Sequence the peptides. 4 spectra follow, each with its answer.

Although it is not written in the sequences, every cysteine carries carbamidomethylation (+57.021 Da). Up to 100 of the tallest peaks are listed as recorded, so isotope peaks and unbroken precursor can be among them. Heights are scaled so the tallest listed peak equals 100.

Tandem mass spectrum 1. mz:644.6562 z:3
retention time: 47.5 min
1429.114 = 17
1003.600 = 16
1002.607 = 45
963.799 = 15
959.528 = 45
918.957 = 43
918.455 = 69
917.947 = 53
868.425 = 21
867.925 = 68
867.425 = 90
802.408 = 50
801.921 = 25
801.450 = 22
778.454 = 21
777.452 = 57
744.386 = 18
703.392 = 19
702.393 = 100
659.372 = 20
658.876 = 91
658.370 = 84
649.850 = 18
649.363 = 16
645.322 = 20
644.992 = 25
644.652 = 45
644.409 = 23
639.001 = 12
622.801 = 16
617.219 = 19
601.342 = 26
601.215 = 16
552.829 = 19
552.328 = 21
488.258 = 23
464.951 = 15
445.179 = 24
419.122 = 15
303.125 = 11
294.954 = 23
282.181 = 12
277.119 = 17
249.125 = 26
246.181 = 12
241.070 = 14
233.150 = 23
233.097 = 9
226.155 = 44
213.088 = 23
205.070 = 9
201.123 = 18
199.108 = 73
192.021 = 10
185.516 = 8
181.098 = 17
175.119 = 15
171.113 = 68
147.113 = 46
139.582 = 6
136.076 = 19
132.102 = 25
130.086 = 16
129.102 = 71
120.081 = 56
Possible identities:
* PTMDGDPDTPKPVSFTVK (0.99)
Share of listed intensity explained: 69%
Identified fragments: 120.081 Imm-F; 129.102 y1-H2O+; 130.086 y1-NH3+; 147.113 y1+; 171.113 a2+; 181.098 b2-H2O+; 199.108 b2+; 201.123 int(TV); 213.088 int(DP); 226.155 int(PK); 233.097 int(TM); 246.181 y2+; 249.125 int(FT); 419.122 int(MDGD); 445.179 b4+; 552.328 y10++; 552.829 y10++ iso1; 617.219 b6+; 644.652 precursor+++; 644.992 precursor+++ iso1; 645.322 precursor+++ iso2; 649.363 y12-H2O++; 649.850 y12-NH3++; 658.370 y12++; 658.876 y12++ iso1; 659.372 y12++ iso2; 744.386 y14++; 777.452 y7+; 778.454 y7+ iso1; 867.425 y16++; 867.925 y16++ iso1; 868.425 y16++ iso2; 917.947 y17++; 918.455 y17++ iso1; 918.957 y17++ iso2; 1002.607 y9+

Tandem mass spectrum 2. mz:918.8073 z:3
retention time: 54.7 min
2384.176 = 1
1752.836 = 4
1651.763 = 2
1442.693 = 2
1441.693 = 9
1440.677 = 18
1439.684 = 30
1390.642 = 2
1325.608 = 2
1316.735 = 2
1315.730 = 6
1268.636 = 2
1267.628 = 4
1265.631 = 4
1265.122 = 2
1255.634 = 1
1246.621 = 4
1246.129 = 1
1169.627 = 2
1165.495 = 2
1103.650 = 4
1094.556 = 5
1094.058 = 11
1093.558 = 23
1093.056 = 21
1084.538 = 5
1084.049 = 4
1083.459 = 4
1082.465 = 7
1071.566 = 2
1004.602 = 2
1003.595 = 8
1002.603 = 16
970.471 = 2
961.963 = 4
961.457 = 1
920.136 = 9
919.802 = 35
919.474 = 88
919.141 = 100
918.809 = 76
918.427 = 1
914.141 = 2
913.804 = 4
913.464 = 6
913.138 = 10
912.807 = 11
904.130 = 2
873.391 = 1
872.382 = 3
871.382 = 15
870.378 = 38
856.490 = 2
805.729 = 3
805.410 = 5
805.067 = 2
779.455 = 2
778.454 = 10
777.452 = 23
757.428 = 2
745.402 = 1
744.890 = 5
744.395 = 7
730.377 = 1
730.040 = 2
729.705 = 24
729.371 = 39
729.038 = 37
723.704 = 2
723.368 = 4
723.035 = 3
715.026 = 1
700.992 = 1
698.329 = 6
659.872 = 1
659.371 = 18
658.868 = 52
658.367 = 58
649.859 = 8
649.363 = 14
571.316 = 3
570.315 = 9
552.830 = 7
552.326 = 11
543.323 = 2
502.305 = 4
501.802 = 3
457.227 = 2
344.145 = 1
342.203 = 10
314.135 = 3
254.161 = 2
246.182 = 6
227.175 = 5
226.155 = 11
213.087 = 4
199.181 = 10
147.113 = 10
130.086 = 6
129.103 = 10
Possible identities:
* LLDLDPRPTMDGDPDTPKPVSFTVK (0.99)
Share of listed intensity explained: 74%
Identified fragments: 129.103 y1-H2O+; 130.086 y1-NH3+; 147.113 y1+; 199.181 a2+; 213.087 int(DP); 226.155 int(PK); 227.175 b2+; 246.182 y2+; 254.161 int(PR); 314.135 int(PDT); 342.203 b3+; 344.145 int(DLD); 457.227 int(LDLD); 501.802 y9++; 502.305 y9++ iso1; 543.323 y10-H2O++; 552.326 y10++; 552.830 y10++ iso1; 570.315 b5+; 571.316 b5+ iso1; 649.363 b6-H2O+; 658.367 y12++; 658.868 y12++ iso1; 659.371 y12++ iso2; 659.872 y12++ iso3; 698.329 int(PRPTMD); 744.395 y14++; 744.890 y14++ iso1; 777.452 y7+; 778.454 y7+ iso1; 779.455 y7+ iso2; 912.807 precursor-H2O+++; 913.138 precursor-H2O+++ iso1; 918.809 precursor+++; 919.141 precursor+++ iso1; 919.474 precursor+++ iso2; 919.802 precursor+++ iso3; 1002.603 y9+; 1084.049 y20-H2O++; 1093.056 y20++; 1093.558 y20++ iso1; 1094.058 y20++ iso2; 1094.556 y20++ iso3; 1103.650 y10+; 1246.129 b23-H2O++; 1246.621 b23-NH3++; 1255.634 y23-H2O++; 1267.628 b11+; 1268.636 b11+ iso1; 1315.730 y12+; 1316.735 y12+ iso1; 1439.684 b13+; 1440.677 b13+ iso1; 1651.763 b15+; 1752.836 b16+

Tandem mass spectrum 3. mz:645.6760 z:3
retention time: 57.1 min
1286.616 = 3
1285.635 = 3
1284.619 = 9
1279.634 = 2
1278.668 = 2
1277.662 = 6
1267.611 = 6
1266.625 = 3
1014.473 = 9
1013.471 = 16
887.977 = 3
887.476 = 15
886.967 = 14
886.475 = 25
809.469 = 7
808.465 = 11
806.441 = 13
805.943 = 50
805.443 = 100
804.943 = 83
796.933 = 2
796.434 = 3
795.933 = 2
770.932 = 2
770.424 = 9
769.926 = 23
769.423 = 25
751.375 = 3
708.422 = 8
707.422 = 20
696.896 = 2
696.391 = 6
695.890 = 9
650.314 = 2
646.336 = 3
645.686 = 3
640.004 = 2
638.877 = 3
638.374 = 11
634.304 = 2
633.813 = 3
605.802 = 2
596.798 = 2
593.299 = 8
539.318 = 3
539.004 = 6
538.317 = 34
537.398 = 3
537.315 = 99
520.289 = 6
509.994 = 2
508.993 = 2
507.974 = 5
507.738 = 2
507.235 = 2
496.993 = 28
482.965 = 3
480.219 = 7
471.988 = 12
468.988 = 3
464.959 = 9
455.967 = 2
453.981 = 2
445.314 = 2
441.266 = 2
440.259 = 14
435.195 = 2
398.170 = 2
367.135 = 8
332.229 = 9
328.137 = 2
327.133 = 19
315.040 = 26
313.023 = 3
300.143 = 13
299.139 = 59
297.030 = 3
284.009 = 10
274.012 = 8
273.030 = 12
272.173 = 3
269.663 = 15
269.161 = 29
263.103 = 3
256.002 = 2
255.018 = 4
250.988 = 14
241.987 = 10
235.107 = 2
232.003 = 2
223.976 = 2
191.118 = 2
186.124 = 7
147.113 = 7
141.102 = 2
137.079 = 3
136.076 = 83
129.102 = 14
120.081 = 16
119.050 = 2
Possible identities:
* YYAFDEAFVREVLGKK (0.99)
Share of listed intensity explained: 50%
Identified fragments: 120.081 Imm-F; 129.102 y1-H2O+; 136.076 Imm-Y; 137.079 Imm-Y iso1; 147.113 y1+; 299.139 a2+; 300.143 a2+ iso1; 327.133 b2+; 328.137 b2+ iso1; 332.229 y3+; 398.170 b3+; 445.314 y4+; 638.374 y11++; 638.877 y11++ iso1; 695.890 y12++; 696.391 y12++ iso1; 696.896 y12++ iso2; 769.423 y13++; 769.926 y13++ iso1; 770.424 y13++ iso2; 770.932 y13++ iso3; 795.933 y14-H2O++; 796.434 y14-NH3++; 796.933 y14-NH3++ iso1; 804.943 y14++; 805.443 y14++ iso1; 805.943 y14++ iso2; 806.441 y14++ iso3; 886.475 y15++

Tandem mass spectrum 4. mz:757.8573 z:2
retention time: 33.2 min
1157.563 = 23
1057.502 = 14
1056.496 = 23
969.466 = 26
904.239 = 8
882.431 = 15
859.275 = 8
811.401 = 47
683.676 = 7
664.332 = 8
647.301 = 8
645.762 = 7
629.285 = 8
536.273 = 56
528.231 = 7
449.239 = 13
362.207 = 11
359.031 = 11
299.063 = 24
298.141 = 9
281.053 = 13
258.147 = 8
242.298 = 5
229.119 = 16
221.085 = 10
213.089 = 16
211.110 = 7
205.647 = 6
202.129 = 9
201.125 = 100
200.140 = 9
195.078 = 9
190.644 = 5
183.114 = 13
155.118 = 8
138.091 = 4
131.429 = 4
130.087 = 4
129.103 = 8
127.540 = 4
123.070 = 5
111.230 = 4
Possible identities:
* N[+0.9840]LETSSAFQSSSQK (0.99)
Share of listed intensity explained: 67%
Identified fragments: 129.103 y1-H2O+; 130.087 y1-NH3+; 201.125 a2+; 202.129 a2+ iso1; 211.110 b2-H2O+; 229.119 b2+; 258.147 y2-NH3+; 362.207 y3+; 449.239 y4+; 528.231 b5-H2O+; 536.273 y5+; 647.301 y6-NH3+; 664.332 y6+; 811.401 y7+; 882.431 y8+; 969.466 y9+; 1056.496 y10+; 1057.502 y10+ iso1; 1157.563 y11+

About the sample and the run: The sample was sourced from Homo sapiens. The peptides result from digestion with trypsin. Fragmentation = HCD.